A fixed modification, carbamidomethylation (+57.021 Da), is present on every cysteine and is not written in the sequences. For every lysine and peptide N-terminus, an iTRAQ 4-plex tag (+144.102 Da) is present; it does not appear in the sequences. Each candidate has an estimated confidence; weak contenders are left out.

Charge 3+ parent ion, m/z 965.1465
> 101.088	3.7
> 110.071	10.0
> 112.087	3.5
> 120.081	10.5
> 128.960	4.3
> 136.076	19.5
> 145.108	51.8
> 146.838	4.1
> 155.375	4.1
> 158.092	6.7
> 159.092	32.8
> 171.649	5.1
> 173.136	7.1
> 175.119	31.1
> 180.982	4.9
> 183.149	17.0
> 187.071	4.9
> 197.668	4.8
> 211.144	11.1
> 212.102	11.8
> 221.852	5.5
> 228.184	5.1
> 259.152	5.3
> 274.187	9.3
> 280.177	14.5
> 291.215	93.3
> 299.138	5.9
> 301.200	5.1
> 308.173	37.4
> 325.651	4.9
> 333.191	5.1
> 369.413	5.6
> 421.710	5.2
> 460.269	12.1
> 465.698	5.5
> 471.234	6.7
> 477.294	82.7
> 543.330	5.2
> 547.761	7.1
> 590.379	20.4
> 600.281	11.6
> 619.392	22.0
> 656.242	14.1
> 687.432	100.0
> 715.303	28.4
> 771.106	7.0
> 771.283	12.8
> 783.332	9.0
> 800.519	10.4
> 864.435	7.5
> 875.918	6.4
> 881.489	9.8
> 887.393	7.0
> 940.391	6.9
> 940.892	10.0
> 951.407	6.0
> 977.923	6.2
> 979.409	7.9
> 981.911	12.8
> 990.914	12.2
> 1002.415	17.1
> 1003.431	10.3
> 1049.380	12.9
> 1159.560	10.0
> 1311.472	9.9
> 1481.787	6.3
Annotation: {"y1": 291.215, "y2": 477.294, "y3": 590.379, "y4": 687.432, "y5": 800.519, "b1": 308.173, "b2": 471.234, "b3": 600.281, "b4": 715.303, "b6": 887.393, "b7": 1002.415, "b11^2+": 783.332, "b14^2+": 940.391, "b15^2+": 990.914, "y1-NH3": 274.187, "y2-NH3": 460.269, "b15-H2O^2+": 981.911, "a1": 280.177, "internal LP-CO": 183.149, "internal AD": 187.071, "internal LP": 211.144, "R-NH3 immonium": 112.087, "Y immonium": 136.076, "W immonium": 159.092, "whole tag": 145.108, "b14^2+ iso1": 940.892}
Ranking:
* YYEDTADEYRDQEGTLLPLWK - very strong, 99%
Theoretical neutral mass: 2892.4061 Da
Precursor mass error: +4.0 ppm
Share of listed intensity explained: 67%
Backbone bonds with an ion: 14 of 20
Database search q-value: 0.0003
Source protein: Dynein axonemal intermediate chain 1 (Dnai1, Q8C0M8)
Protein positions: 305-325
Protein's organism: Mus musculus
Observed mass: 2892.418 Da
Order not shown by the fragments: T5-A6, E8-D11, Q12-G14

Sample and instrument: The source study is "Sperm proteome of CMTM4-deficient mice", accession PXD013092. The sample comes from Mus musculus. The sample: material: sperm; itraq mix: Cmtm4 knockout and wild type. Proteins were cut into peptides with trypsin. The measurements were made on Q Exactive.